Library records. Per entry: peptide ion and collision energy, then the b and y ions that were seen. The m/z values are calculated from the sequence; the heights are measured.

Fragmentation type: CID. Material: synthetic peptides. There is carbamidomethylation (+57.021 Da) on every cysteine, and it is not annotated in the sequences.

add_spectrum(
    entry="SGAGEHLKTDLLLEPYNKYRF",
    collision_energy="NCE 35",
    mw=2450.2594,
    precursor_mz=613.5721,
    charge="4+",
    ms2={205.1201: (1, "y4³⁺"), 216.0979: (34, "b3"), 243.1290: (33, "y3²⁺"), 243.1344: (33, "y5³⁺"), 270.1141: (2, "b6²⁺"), 273.1194: (12, "b4"), 294.4874: (4, "b9³⁺"), 297.4888: (6, "y6³⁺"), 307.1765: (14, "y4²⁺"), 322.1874: (28, "y2"), 329.8398: (5, "y7³⁺"), 332.8297: (1, "b10³⁺"), 364.1979: (43, "y5²⁺"), 370.5244: (19, "b11³⁺"), 390.7036: (65, "b8²⁺"), 402.1619: (21, "b5"), 408.2191: (7, "b12³⁺"), 410.5486: (19, "y9³⁺"), 441.2274: (74, "b9²⁺"), 445.7296: (40, "y6²⁺"), 445.9138: (40, "b13³⁺"), 448.2433: (47, "y10³⁺"), 485.2507: (211, "y3"), 488.9279: (22, "b14³⁺"), 521.2789: (39, "b15³⁺"), 524.2803: (17, "y12³⁺"), 539.2208: (157, "b6"), 557.9629: (18, "y13³⁺"), 558.7773: (201, "y8²⁺"), 575.6333: (16, "b16³⁺"), 600.6612: (78, "y14³⁺"), 613.3456: (4, "y4"), 613.6476: (4, "b17³⁺"), 615.3193: (74, "y9²⁺"), 638.3559: (126, "y15³⁺"), 652.3049: (153, "b7"), 668.3670: (186, "b13²⁺"), 671.8613: (388, "y10²⁺"), 684.0422: (438, "y16³⁺"), 710.7004: (69, "b19³⁺"), 727.3886: (360, "y5"), 728.4034: (735, "y11²⁺"), 732.8883: (243, "b14²⁺"), 762.7341: (74, "b20³⁺"), 780.3999: (183, "b8"), 781.4147: (145, "b15²⁺"), 785.9169: (341, "y12²⁺"), 788.7498: (999, "y20³⁺"), 836.4407: (453, "y13²⁺"), 862.9464: (66, "b16²⁺"), 881.4476: (14, "b9"), 890.4519: (52, "y6"), 900.4882: (127, "y14²⁺"), 919.9678: (30, "b17²⁺"), 957.0302: (60, "y15²⁺"), 984.0153: (2, "b18²⁺"), 987.5047: (286, "y7"), 996.4745: (37, "b10"), 1025.5597: (20, "y16²⁺"), 1065.5470: (4, "b19²⁺"), 1109.5586: (21, "b11"), 1116.5472: (53, "y8"), 1118.5917: (13, "y18²⁺"), 1154.1102: (1, "y19²⁺"), 1182.6210: (1, "y20²⁺"), 1222.6426: (13, "b12"), 1229.6313: (24, "y9"), 1335.7267: (5, "b13"), 1342.7155: (1, "y10"), 1455.7994: (1, "y11"), 1464.7693: (5, "b14")}
)

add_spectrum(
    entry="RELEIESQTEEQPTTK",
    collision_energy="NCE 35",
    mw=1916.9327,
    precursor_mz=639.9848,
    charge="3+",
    ms2={200.1212: (3, "b3²⁺"), 223.6341: (5, "y4²⁺"), 248.1605: (23, "y2"), 286.1510: (13, "b2"), 321.1845: (6, "b5²⁺"), 349.2082: (19, "y3"), 352.1847: (15, "y6²⁺"), 385.7058: (36, "b6²⁺"), 399.2350: (18, "b3"), 416.7060: (26, "y7²⁺"), 429.2218: (47, "b7²⁺"), 446.2609: (627, "y4"), 467.2298: (98, "y8²⁺"), 493.2511: (90, "b8²⁺"), 528.2776: (108, "b4"), 531.2591: (46, "y9²⁺"), 543.7749: (177, "b9²⁺"), 574.3195: (212, "y5"), 574.7751: (212, "y10²⁺"), 608.2962: (310, "b10²⁺"), 639.2964: (1, "y11²⁺"), 641.3617: (18, "b5"), 672.8175: (290, "b11²⁺"), 695.8384: (22, "y12²⁺"), 703.3621: (270, "y6"), 736.8468: (999, "b12²⁺"), 760.3597: (10, "y13²⁺"), 770.4043: (236, "b6"), 785.3732: (19, "b13²⁺"), 816.9018: (37, "y14²⁺"), 832.4047: (230, "y7"), 835.8970: (99, "b14²⁺"), 857.4363: (60, "b7"), 881.4231: (50, "y15²⁺"), 886.4209: (191, "b15²⁺"), 933.4524: (130, "y8"), 985.4949: (82, "b8"), 1061.5110: (17, "y9"), 1086.5426: (26, "b9"), 1148.5430: (11, "y10"), 1215.5852: (19, "b10"), 1344.6278: (3, "b11"), 1472.6864: (1, "b12")}
)

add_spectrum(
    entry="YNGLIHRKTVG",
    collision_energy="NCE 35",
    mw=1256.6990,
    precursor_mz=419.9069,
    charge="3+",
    ms2={175.1077: (6, "y2"), 276.1554: (5, "y3"), 278.1135: (156, "b2"), 280.6794: (14, "y5²⁺"), 335.1350: (19, "b3"), 349.2088: (63, "y6²⁺"), 404.2504: (33, "y4"), 405.7509: (176, "y7²⁺"), 427.7352: (2, "b7²⁺"), 448.2191: (7, "b4"), 462.2929: (67, "y8²⁺"), 490.8036: (999, "y9²⁺"), 491.7827: (494, "b8²⁺"), 542.3065: (8, "b9²⁺"), 547.8251: (474, "y10²⁺"), 560.3515: (10, "y5"), 561.3031: (8, "b5"), 591.8408: (19, "b10²⁺"), 697.4104: (10, "y6"), 698.3621: (3, "b6"), 810.4944: (2, "y7"), 923.5785: (1, "y8")}
)

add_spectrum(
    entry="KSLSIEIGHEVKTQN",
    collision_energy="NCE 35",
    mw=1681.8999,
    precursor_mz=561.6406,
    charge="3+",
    ms2={165.1128: (1, "b3²⁺"), 208.6288: (1, "b4²⁺"), 216.1343: (9, "b2"), 261.1194: (8, "y2"), 265.1708: (2, "b5²⁺"), 295.1689: (5, "y5²⁺"), 329.2183: (7, "b3"), 359.6901: (7, "y6²⁺"), 362.1670: (23, "y3"), 386.2342: (4, "b7²⁺"), 414.7449: (44, "b8²⁺"), 416.2504: (7, "b4"), 456.7303: (30, "y8²⁺"), 483.2744: (60, "b9²⁺"), 490.2620: (58, "y4"), 547.7957: (59, "b10²⁺"), 577.7936: (18, "y10²⁺"), 589.3304: (112, "y5"), 597.3299: (77, "b11²⁺"), 634.3357: (50, "y11²⁺"), 658.3770: (46, "b6"), 661.3774: (27, "b12²⁺"), 677.8517: (150, "y12²⁺"), 711.9012: (42, "b13²⁺"), 718.3730: (117, "y6"), 734.3937: (224, "y13²⁺"), 771.4611: (21, "b7"), 775.9305: (39, "b14²⁺"), 777.9097: (999, "y14²⁺"), 828.4825: (57, "b8"), 855.4319: (22, "y7"), 912.4534: (43, "y8"), 965.5414: (4, "b9"), 1025.5375: (15, "y9"), 1094.5841: (3, "b10"), 1154.5801: (7, "y10"), 1193.6525: (25, "b11"), 1267.6641: (1, "y11"), 1321.7474: (1, "b12"), 1354.6962: (1, "y12"), 1422.7952: (1, "b13")}
)

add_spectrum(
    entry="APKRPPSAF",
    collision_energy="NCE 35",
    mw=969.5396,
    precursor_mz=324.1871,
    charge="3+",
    ms2={149.0997: (2, "b3²⁺"), 166.0863: (108, "y1"), 169.0972: (4, "b2"), 227.1503: (1, "b4²⁺"), 237.1234: (8, "y2"), 275.6766: (2, "b5²⁺"), 297.1921: (2, "b3"), 324.1554: (20, "y3"), 324.2030: (20, "b6²⁺"), 367.7190: (53, "b7²⁺"), 401.7321: (5, "y7²⁺"), 403.2376: (999, "b8²⁺"), 421.2082: (1, "y4"), 450.2585: (25, "y8²⁺"), 518.2609: (1, "y5"), 550.3460: (1, "b5"), 734.4308: (1, "b7")}
)

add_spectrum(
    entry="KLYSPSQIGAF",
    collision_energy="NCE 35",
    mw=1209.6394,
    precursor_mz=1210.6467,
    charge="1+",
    ms2={405.2496: (16, "b3"), 407.2289: (14, "y4"), 492.2816: (21, "b4"), 535.2875: (39, "y5"), 589.3344: (31, "b5"), 622.3195: (19, "y6"), 676.3665: (167, "b6"), 719.3723: (453, "y7"), 804.4250: (266, "b7"), 806.4043: (249, "y8"), 917.5091: (999, "b8"), 969.4677: (68, "y9"), 974.5306: (156, "b9"), 1045.5676: (796, "b10"), 1082.5516: (56, "y10")}
)

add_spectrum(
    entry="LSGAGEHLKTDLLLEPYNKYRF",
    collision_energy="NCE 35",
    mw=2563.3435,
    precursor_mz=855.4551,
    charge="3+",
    ms2={243.1290: (5, "y3²⁺"), 258.1448: (3, "b3"), 307.1765: (2, "y4²⁺"), 322.1874: (14, "y2"), 329.1819: (7, "b4"), 364.1979: (3, "y5²⁺"), 383.1981: (2, "b8²⁺"), 386.2034: (2, "b5"), 445.7296: (17, "y6²⁺"), 485.2507: (74, "y3"), 494.2560: (367, "y7²⁺"), 515.2460: (18, "b6"), 555.2829: (28, "b11²⁺"), 558.7773: (23, "y8²⁺"), 611.8250: (59, "b12²⁺"), 613.3456: (46, "y4"), 615.3193: (36, "y9²⁺"), 652.3049: (60, "b7"), 668.3670: (208, "b13²⁺"), 671.8613: (23, "y10²⁺"), 724.9090: (182, "b14²⁺"), 727.3886: (105, "y5"), 728.4034: (198, "y11²⁺"), 765.3890: (94, "b8"), 785.9169: (29, "y12²⁺"), 789.4303: (633, "b15²⁺"), 836.4407: (65, "y13²⁺"), 837.9567: (116, "b16²⁺"), 890.4519: (74, "y6"), 893.4839: (51, "b9"), 900.4882: (152, "y14²⁺"), 919.4883: (10, "b17²⁺"), 957.0302: (158, "y15²⁺"), 976.5098: (23, "b18²⁺"), 987.5047: (999, "y7"), 994.5316: (21, "b10"), 1025.5597: (303, "y16²⁺"), 1040.5573: (20, "b19²⁺"), 1090.0809: (60, "y17²⁺"), 1109.5586: (119, "b11"), 1116.5472: (317, "y8"), 1118.5917: (291, "y18²⁺"), 1122.0890: (23, "b20²⁺"), 1154.1102: (22, "y19²⁺"), 1182.6210: (150, "y20²⁺"), 1222.6426: (60, "b12"), 1226.1370: (43, "y21²⁺"), 1229.6313: (160, "y9"), 1335.7267: (51, "b13"), 1342.7155: (33, "y10"), 1448.8108: (46, "b14"), 1455.7994: (10, "y11"), 1570.8264: (3, "y12"), 1577.8534: (99, "b15"), 1671.8740: (2, "y13"), 1799.9690: (1, "y14")}
)

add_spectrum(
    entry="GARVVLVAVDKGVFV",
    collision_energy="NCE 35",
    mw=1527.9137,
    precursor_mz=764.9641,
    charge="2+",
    ms2={265.1547: (45, "y2"), 285.1670: (51, "b3"), 348.2318: (4, "b7²⁺"), 364.2231: (8, "y3"), 382.2211: (33, "y7²⁺"), 383.7503: (39, "b8²⁺"), 384.2354: (35, "b4"), 421.2445: (11, "y4"), 433.2845: (31, "b9²⁺"), 467.2738: (4, "y9²⁺"), 483.3038: (134, "b5"), 549.3395: (219, "y5"), 554.8455: (31, "b11²⁺"), 573.3501: (17, "y11²⁺"), 583.3562: (282, "b12²⁺"), 596.3879: (244, "b6"), 632.8904: (589, "b13²⁺"), 664.3665: (157, "y6"), 695.4563: (999, "b7"), 700.9348: (23, "y13²⁺"), 706.4246: (211, "b14²⁺"), 736.4534: (26, "y14²⁺"), 766.4934: (49, "b8"), 834.4720: (158, "y8"), 865.5618: (912, "b9"), 933.5404: (47, "y9"), 980.5887: (619, "b10"), 1046.6245: (40, "y10"), 1108.6837: (212, "b11"), 1145.6929: (19, "y11"), 1165.7052: (16, "b12"), 1244.7612: (16, "y12"), 1264.7736: (38, "b13"), 1411.8420: (1, "b14")}
)

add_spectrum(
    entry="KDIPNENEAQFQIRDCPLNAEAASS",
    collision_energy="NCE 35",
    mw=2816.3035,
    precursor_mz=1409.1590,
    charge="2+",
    ms2={454.2660: (26, "b4"), 464.1987: (13, "y5"), 535.2358: (23, "y6"), 568.3090: (67, "b5"), 649.2787: (32, "y7"), 697.3515: (176, "b6"), 702.3328: (15, "y13²⁺"), 762.3629: (23, "y8"), 764.3755: (13, "b13²⁺"), 766.3621: (103, "y14²⁺"), 811.3945: (97, "b7"), 839.8963: (17, "y15²⁺"), 842.4261: (44, "b14²⁺"), 859.4156: (175, "y9"), 899.9396: (37, "b15²⁺"), 939.4442: (27, "y17²⁺"), 940.4371: (242, "b8"), 1011.4742: (183, "b9"), 1019.4462: (379, "y10"), 1028.4813: (103, "b17²⁺"), 1060.9869: (31, "y19²⁺"), 1085.0233: (82, "b18²⁺"), 1125.5082: (52, "y20²⁺"), 1134.4731: (173, "y11"), 1139.5327: (230, "b10"), 1142.0448: (206, "b19²⁺"), 1177.5634: (401, "b20²⁺"), 1182.5297: (47, "y21²⁺"), 1242.0846: (853, "b21²⁺"), 1277.6031: (527, "b22²⁺"), 1286.6012: (210, "b11"), 1287.5981: (999, "y23²⁺"), 1290.5743: (832, "y12"), 1313.1217: (979, "b23²⁺"), 1356.6377: (659, "b24²⁺"), 1403.6583: (4, "y13"), 1414.6598: (71, "b12"), 1527.7438: (210, "b13"), 1531.7169: (289, "y14"), 1678.7854: (537, "y15"), 1683.8448: (140, "b14"), 1798.8718: (882, "b15"), 1806.8439: (224, "y16"), 1877.8810: (437, "y17"), 1958.9025: (96, "b16")}
)

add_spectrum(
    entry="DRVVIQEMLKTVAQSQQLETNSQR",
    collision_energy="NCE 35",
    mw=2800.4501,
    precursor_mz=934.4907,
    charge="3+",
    ms2={272.1353: (28, "b2"), 292.1818: (7, "b5²⁺"), 303.1537: (36, "y5²⁺"), 303.1775: (36, "y2"), 356.2110: (17, "b6²⁺"), 371.2037: (54, "b3"), 390.2096: (102, "y3"), 424.2170: (14, "y7²⁺"), 470.2722: (154, "b4"), 486.2526: (36, "b8²⁺"), 488.2463: (19, "y8²⁺"), 504.2525: (180, "y4"), 552.2756: (22, "y9²⁺"), 583.3562: (302, "b5"), 605.3002: (538, "y5"), 657.3659: (244, "b11²⁺"), 695.3395: (48, "y12²⁺"), 706.9001: (99, "b12²⁺"), 711.4148: (286, "b6"), 734.3428: (578, "y6"), 742.4187: (112, "b13²⁺"), 795.3975: (55, "y14²⁺"), 806.4480: (187, "b14²⁺"), 840.4574: (440, "b7"), 847.4268: (664, "y7"), 859.4450: (176, "y15²⁺"), 913.9933: (351, "b16²⁺"), 915.9871: (150, "y16²⁺"), 971.4979: (510, "b8"), 975.4854: (472, "y8"), 978.0226: (203, "b17²⁺"), 981.5073: (114, "y17²⁺"), 1034.5646: (216, "b18²⁺"), 1084.5819: (999, "b9"), 1099.0859: (199, "b19²⁺"), 1103.5439: (462, "y9"), 1149.6097: (77, "b20²⁺"), 1166.5999: (61, "y20²⁺"), 1190.5760: (726, "y10"), 1206.6312: (205, "b21²⁺"), 1212.6769: (307, "b10"), 1250.1472: (77, "b22²⁺"), 1265.6683: (75, "y22²⁺"), 1313.7246: (75, "b11"), 1314.1765: (75, "b23²⁺"), 1318.6345: (413, "y11"), 1343.7189: (10, "y23²⁺"), 1389.6718: (504, "y12"), 1412.7930: (60, "b12"), 1483.8301: (49, "b13"), 1488.7401: (149, "y13"), 1589.7878: (160, "y14"), 1611.8887: (9, "b14"), 1698.9208: (6, "b15"), 1717.8827: (19, "y15"), 1826.9792: (7, "b16"), 1830.9668: (2, "y16")}
)

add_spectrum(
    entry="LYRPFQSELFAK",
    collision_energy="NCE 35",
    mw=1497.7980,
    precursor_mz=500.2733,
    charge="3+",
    ms2={147.1128: (6, "y1"), 183.1128: (1, "y3²⁺"), 217.1315: (31, "b3²⁺"), 218.1499: (18, "y2"), 239.6548: (2, "y4²⁺"), 265.6579: (9, "b4²⁺"), 277.1547: (98, "b2"), 304.1761: (3, "y5²⁺"), 339.1921: (54, "b5²⁺"), 347.6921: (228, "y6²⁺"), 365.2183: (64, "y3"), 403.2214: (999, "b6²⁺"), 411.7214: (44, "y7²⁺"), 433.2558: (97, "b3"), 446.7374: (147, "b7²⁺"), 478.3024: (164, "y4"), 485.2556: (16, "y8²⁺"), 511.2587: (91, "b8²⁺"), 530.3085: (19, "b4"), 533.7820: (126, "y9²⁺"), 567.8007: (40, "b9²⁺"), 607.3450: (135, "y5"), 641.3350: (29, "b10²⁺"), 677.3770: (170, "b5"), 694.3770: (781, "y6"), 805.4355: (79, "b6"), 822.4356: (42, "y7"), 892.4676: (10, "b7"), 969.5040: (5, "y8"), 1021.5101: (11, "b8"), 1066.5568: (4, "y9"), 1134.5942: (2, "b9"), 1222.6578: (1, "y10"), 1281.6626: (1, "b10")}
)

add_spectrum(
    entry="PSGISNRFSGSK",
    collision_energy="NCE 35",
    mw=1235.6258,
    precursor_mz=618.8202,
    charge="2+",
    ms2={185.0921: (41, "b2"), 234.1448: (59, "y2"), 242.1135: (138, "b3"), 291.1663: (110, "y3"), 341.1876: (5, "y6²⁺"), 355.1976: (147, "b4"), 378.1983: (143, "y4"), 398.2090: (7, "y7²⁺"), 430.2247: (24, "b8²⁺"), 442.2296: (58, "b5"), 473.7407: (21, "b9²⁺"), 498.2671: (55, "y9²⁺"), 502.2514: (31, "b10²⁺"), 525.2667: (142, "y5"), 526.7778: (791, "y10²⁺"), 545.7675: (155, "b11²⁺"), 556.2725: (31, "b6"), 570.2938: (999, "y11²⁺"), 681.3679: (70, "y6"), 712.3737: (151, "b7"), 795.4108: (187, "y7"), 859.4421: (175, "b8"), 882.4428: (927, "y8"), 946.4741: (160, "b9"), 995.5269: (82, "y9"), 1003.4955: (175, "b10"), 1052.5483: (246, "y10"), 1090.5276: (228, "b11"), 1139.5803: (179, "y11")}
)

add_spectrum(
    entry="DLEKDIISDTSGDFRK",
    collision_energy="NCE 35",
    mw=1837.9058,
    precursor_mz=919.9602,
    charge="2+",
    ms2={303.2139: (12, "y2"), 358.1609: (51, "b3"), 450.2823: (602, "y3"), 486.2558: (111, "b4"), 515.2586: (8, "b9²⁺"), 563.2804: (31, "y10²⁺"), 565.3093: (46, "y4"), 601.2828: (331, "b5"), 609.2985: (10, "b11²⁺"), 619.8224: (21, "y11²⁺"), 622.3307: (72, "y5"), 637.8091: (4, "b12²⁺"), 677.3359: (97, "y12²⁺"), 695.3226: (4, "b13²⁺"), 709.3628: (120, "y6"), 714.3668: (343, "b6"), 741.3834: (443, "y13²⁺"), 805.9047: (214, "y14²⁺"), 810.4105: (940, "y7"), 827.4509: (280, "b7"), 846.9074: (226, "b15²⁺"), 862.4467: (802, "y15²⁺"), 914.4829: (1, "b8"), 925.4374: (72, "y8"), 1012.4694: (999, "y9"), 1029.5099: (465, "b9"), 1125.5535: (845, "y10"), 1130.5576: (52, "b10"), 1217.5896: (39, "b11"), 1238.6376: (524, "y11"), 1274.6111: (58, "b12"), 1353.6644: (458, "y12"), 1389.6379: (534, "b13"), 1481.7594: (49, "y13"), 1536.7064: (18, "b14"), 1610.8020: (11, "y14"), 1692.8075: (6, "b15")}
)

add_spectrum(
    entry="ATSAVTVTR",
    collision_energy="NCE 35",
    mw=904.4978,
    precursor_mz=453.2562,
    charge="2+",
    ms2={173.0921: (230, "b2"), 175.1190: (52, "y1"), 260.1241: (17, "b3"), 276.1666: (219, "y2"), 288.1792: (10, "y5²⁺"), 323.6978: (18, "y6²⁺"), 331.1612: (182, "b4"), 367.2138: (245, "y7²⁺"), 375.2350: (282, "y3"), 417.7376: (71, "y8²⁺"), 430.2296: (570, "b5"), 476.2827: (999, "y4"), 531.2773: (148, "b6"), 575.3511: (548, "y5"), 630.3457: (88, "b7"), 646.3882: (155, "y6"), 731.3934: (51, "b8"), 733.4203: (889, "y7")}
)